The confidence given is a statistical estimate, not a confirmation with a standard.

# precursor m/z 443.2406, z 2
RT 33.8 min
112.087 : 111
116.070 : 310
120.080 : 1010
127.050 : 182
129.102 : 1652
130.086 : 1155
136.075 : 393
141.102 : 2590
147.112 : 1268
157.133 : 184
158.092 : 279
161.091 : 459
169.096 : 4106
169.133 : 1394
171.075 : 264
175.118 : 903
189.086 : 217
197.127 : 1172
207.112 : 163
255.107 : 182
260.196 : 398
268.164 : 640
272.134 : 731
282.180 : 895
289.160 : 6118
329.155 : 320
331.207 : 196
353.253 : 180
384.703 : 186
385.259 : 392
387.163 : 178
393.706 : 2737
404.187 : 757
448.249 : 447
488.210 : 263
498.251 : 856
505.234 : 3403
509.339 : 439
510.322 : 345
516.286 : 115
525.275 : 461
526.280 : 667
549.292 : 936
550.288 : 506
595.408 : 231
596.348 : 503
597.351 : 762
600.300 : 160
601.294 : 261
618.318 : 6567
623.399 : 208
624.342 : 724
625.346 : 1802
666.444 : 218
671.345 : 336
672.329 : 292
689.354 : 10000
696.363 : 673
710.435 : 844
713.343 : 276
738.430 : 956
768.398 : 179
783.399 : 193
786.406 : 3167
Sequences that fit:
  VPALTDNR, 0.99
Modifications: none
Chemical formula: C37H64N12O13
Theoretical neutral mass: 884.4716 Da
Mass error: -5.6 ppm
Intensity explained: 70%
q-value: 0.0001
Protein: Replicative DNA helicase (VC_0371, Q9KUY7)
Neutral mass: 884.467 Da
Residues whose order the peaks leave open: none
Assigned peaks: 175.118 -> y_1, 289.160 -> y_2, 404.187 -> y_3, 505.234 -> y_4, 618.318 -> y_5, 689.354 -> y_6, 786.406 -> y_7, 393.706 -> y_7^2+, 197.127 -> b_2, 268.164 -> b_3, 158.092 -> y_1-17, 272.134 -> y_2-17, 387.163 -> y_3-17, 488.210 -> y_4-17, 601.294 -> y_5-17, 671.345 -> y_6-18, 672.329 -> y_6-17, 768.398 -> y_7-18, 384.703 -> y_7-18^2+, 169.133 -> a_2, 141.102 -> int PA-28, 169.096 -> int PA, 282.180 -> int PAL, 498.251 -> int PALTD, 112.087 -> imm(R-17)

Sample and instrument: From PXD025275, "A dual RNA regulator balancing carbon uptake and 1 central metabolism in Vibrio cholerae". Species: Vibrio cholerae O1 biovar El Tor str. N16961. Proteolytic enzyme: trypsin. Acquisition: HCD on Q Exactive Plus.